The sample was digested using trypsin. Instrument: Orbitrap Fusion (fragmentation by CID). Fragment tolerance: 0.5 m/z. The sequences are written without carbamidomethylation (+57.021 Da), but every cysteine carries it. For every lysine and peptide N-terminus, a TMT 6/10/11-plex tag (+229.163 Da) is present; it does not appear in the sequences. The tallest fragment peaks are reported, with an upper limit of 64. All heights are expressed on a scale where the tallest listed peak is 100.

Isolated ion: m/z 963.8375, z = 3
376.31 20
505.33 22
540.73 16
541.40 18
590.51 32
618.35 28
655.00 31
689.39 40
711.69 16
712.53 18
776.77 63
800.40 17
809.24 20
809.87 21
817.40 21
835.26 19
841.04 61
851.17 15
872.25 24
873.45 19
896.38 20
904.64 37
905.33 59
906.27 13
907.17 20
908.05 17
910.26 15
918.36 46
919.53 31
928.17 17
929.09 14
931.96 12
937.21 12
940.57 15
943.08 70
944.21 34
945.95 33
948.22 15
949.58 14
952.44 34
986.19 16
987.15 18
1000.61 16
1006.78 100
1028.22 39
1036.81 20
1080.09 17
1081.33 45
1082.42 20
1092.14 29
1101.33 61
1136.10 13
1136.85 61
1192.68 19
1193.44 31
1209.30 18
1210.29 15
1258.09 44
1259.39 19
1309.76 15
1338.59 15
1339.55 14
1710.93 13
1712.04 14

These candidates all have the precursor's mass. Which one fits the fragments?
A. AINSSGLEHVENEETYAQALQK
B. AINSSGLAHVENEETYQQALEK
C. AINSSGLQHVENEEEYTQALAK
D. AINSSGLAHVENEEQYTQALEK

Which one? D, AINSSGLAHVENEEQYTQALEK. b and y ions matched: 6 for A, 23 for B, 5 for C and 27 for D.

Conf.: 99%
What each peak is:
y(1) +K 376.31
y(2) +E 505.33
y(3) +L 618.35
y(4) +A 689.39
y(5) +Q 817.40
y(6) +T 918.36
y(7) +Y 1081.33
y(8) +Q 1209.30
y(9) +E 1338.59
y(12) +ENE 1710.93
b(7) 872.25
b(9)²⁺ +AH 540.73
b(10)²⁺ +V 590.51
b(11)²⁺ +E 655.00
b(12)²⁺ +N 711.69
b(13)²⁺ +E 776.77
b(14)²⁺ +E 841.04
b(15)²⁺ +Q 904.64
b(16)²⁺ +Y 986.19
b(17)²⁺ +T 1036.81
b(18)²⁺ +Q 1101.33
b(19)²⁺ +A 1136.85
b(20)²⁺ +L 1193.44
b(21)²⁺ +E 1258.09
y(5)-NH3 800.40
y(15)-H2O²⁺ 1000.61
b(18)-H2O²⁺ 1092.14
y(6) 13C 919.53
y(7) 13C 1082.42
y(8) 13C 1210.29
y(9) 13C 1339.55
y(12) 13C 1712.04